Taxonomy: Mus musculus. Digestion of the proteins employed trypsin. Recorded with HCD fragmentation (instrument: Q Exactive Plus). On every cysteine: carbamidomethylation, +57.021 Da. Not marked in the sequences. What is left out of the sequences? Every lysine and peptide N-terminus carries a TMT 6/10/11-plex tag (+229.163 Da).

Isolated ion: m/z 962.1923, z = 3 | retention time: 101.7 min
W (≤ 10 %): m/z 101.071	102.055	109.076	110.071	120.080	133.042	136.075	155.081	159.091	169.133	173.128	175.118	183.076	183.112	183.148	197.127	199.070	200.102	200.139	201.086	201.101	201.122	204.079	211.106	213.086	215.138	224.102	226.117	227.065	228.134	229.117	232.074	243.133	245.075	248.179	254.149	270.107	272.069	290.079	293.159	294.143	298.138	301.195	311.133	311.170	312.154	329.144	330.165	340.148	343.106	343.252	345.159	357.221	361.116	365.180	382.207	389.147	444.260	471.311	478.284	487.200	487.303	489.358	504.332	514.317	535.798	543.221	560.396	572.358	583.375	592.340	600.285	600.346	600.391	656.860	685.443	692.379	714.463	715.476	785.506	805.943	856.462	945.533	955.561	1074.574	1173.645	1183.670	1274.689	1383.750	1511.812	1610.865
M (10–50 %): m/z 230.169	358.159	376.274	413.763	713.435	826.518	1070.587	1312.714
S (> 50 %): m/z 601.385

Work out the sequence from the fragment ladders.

The neutral mass calculated from the precursor m/z 962.1923 and charge 3+ is 2883.555 Da.

y ions: C-terminus first, starting mass water plus a proton (19.018):
y1 376.274: +357.256 = K(+229.16)
y2 504.332: +128.058 = Q
y3 601.385: +97.053 = P
y4 714.463: +113.078 = L/I
y5 785.506: +71.043 = A
y6 945.533: +160.027 = C(+57.02)
y7 1074.574: +129.041 = E
y8 1173.645: +99.071 = V
y9 1274.689: +101.044 = T
Remainder from the last y ion to MH+: 1609.87 = a gap, not read here

b fragments, read from the N-terminus, starting with one proton (1.007):
b1 343.252: +342.245 = L/I with the terminal +229.16
b2 471.311: +128.059 = Q
b3 600.346: +129.035 = E
b4 713.435: +113.089 = L/I
b5 826.518: +113.083 = L/I
b6 955.561: +129.043 = E
b7 1070.587: +115.026 = D
b8 1183.670: +113.083 = L/I
b9 1312.714: +129.044 = E
b10 1383.750: +71.036 = A
b11 1511.812: +128.062 = Q
b12 1610.865: +99.053 = V

The matching sequence is IQEIIEDLEAQVTVECAIPQK, which has a calculated mass of 2883.567 Da. These steps cannot tell L from I.

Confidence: firm, 99%
Identified fragments:
376.274 y1
504.332 y2
601.385 y3
301.195 y3++
714.463 y4
785.506 y5
945.533 y6
1074.574 y7
1173.645 y8
1274.689 y9
343.252 b1
471.311 b2
600.346 b3
713.435 b4
826.518 b5
955.561 b6
1070.587 b7
1183.670 b8
1312.714 b9
1383.750 b10
1511.812 b11
1610.865 b12
487.303 y2-NH3
583.375 y3-H2O
572.358 a3
685.443 a4
173.128 internal VT-CO
183.076 internal EA-H2O
183.112 internal VT-H2O
200.102 internal AQ
200.139 internal QV-CO
201.086 internal EA
201.122 internal VT
204.079 internal CA-CO
215.138 internal EI-CO
226.117 internal PQ
227.065 internal ED-H2O
228.134 internal QV
229.117 internal DL
232.074 internal CA
243.133 internal EI
245.075 internal ED
272.069 internal EC-H2O
290.079 internal EC
311.133 internal EAQ-H2O
312.154 internal TVE-H2O
329.144 internal EAQ
330.165 internal TVE
340.148 internal IED-H2O
343.106 internal ECA-H2O
345.159 internal CAI
358.159 internal IED
361.116 internal ECA
389.147 internal VEC
487.200 internal EDLE
101.071 Imm-Q
102.055 Imm-E
133.042 Imm-C(cam)
230.169 intact tag